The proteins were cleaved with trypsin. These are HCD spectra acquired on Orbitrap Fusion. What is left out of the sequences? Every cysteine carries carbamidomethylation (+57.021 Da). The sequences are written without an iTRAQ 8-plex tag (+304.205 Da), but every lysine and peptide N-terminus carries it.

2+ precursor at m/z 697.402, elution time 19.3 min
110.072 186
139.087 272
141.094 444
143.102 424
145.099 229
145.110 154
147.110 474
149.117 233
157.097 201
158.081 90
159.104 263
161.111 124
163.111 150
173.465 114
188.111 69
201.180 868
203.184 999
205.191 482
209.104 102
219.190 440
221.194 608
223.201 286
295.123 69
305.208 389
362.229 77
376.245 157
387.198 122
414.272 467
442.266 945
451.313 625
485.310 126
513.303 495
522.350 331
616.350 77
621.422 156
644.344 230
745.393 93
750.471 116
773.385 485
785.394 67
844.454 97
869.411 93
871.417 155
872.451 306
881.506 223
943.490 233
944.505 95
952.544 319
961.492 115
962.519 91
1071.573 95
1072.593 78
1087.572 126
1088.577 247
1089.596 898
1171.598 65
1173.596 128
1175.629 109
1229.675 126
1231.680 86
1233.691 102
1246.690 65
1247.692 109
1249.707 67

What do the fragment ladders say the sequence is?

The neutral mass of the precursor (m/z 697.402, 2+) is 1392.789 Da.

Reading from the C-terminal end, the y series starts at water plus a proton (19.018):
y1 451.313: +432.295 = K(+304.21)
y2 522.350: +71.037 = A
y3 621.422: +99.072 = V
y4 750.471: +129.049 = E
y5 881.506: +131.035 = M
y6 952.544: +71.038 = A
From the last y ion to the whole peptide (MH+): 441.25 = H with the terminal +304.21

b ladder, read from the N-terminal end, beginning with a proton (1.007):
b1 442.266: +441.259 = H with the terminal +304.21
b2 513.303: +71.037 = A
b3 644.344: +131.041 = M
b4 773.385: +129.041 = E
b5 872.451: +99.066 = V
b6 943.490: +71.039 = A
From: last b ion; to: whole peptide (MH+ - H2O); difference: 432.30 = K(+304.21)

Record: peptide HAMEVAK, matched; mass 1392.801 Da, calculated.

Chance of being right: 99%
Fragment annotation: immonium H = 110.07, intact tag = 305.21, b4(2+) = 387.20, a1 = 414.27, b1 = 442.27, y1 = 451.31, a2 = 485.31, b2 = 513.30, y2 = 522.35, a3 = 616.35, y3 = 621.42, b3 = 644.34, a4 = 745.39, y4 = 750.47, b4 = 773.39, a5 = 844.45, b5 = 872.45, y5 = 881.51, b6 = 943.49, y6 = 952.54